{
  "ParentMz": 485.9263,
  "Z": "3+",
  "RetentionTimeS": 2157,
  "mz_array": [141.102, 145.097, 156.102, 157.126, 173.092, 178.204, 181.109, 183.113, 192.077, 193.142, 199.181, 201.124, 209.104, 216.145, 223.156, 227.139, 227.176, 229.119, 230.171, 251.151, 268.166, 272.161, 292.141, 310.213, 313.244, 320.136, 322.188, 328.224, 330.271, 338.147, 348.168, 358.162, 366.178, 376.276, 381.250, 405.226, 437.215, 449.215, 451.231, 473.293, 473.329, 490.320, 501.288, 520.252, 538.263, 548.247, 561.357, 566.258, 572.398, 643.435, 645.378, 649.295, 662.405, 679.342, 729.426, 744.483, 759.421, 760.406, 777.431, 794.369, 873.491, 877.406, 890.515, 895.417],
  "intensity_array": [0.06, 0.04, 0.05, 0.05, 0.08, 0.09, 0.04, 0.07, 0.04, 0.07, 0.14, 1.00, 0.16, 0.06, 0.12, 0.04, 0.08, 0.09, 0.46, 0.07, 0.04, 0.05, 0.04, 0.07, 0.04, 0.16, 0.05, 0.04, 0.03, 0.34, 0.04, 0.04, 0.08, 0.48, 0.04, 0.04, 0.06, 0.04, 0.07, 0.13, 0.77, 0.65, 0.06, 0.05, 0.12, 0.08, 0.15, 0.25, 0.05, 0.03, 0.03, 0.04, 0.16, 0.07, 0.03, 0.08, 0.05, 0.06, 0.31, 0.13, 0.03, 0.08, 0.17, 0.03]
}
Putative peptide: DLEAHIDTANK[TMT6plex], confident
Explained intensity: 71%
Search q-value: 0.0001
Protein's organism: Mus musculus
Observed mass: 1454.757 Da
Fragment ions: 145.097: TA-CO internal, 173.092: TA internal, 181.109: AH-CO internal, 201.124: a2, 209.104: AH internal, 223.156: HI-CO internal, 229.119: b2, 230.171: intact tag, 251.151: HI internal, 320.136: EAH-H2O internal, 322.188: AHI internal, 338.147: EAH internal, 358.162: b3, 366.178: HID internal, 376.276: y1, 437.215: AHID internal, 451.231: LEAH internal, 473.293: y2-NH3, 490.320: y2, 538.263: a5, 548.247: b5-H2O, 561.357: y3, 566.258: b5, 645.378: y4-NH3, 662.405: y4, 679.342: b6, 759.421: y5-H2O, 760.406: y5-NH3, 777.431: y5, 794.369: b7, 873.491: y6-NH3, 877.406: b8-H2O, 890.515: y6, 895.417: b8

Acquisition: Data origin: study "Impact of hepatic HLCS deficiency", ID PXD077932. Sample organism: Mus musculus. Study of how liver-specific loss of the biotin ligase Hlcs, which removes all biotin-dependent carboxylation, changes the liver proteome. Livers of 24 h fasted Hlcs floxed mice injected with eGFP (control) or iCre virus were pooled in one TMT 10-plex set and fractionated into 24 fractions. Sample details: run type: fraction series; material: liver; genotype: Hlcs floxed; time: 24 h fasted; tmt mix: eGFP-injected control and iCre-injected Hlcs liver knockout; fraction: 5. Proteins were cut into peptides with trypsin. The instrument was Orbitrap Fusion Lumos, and the fragmentation method was HCD.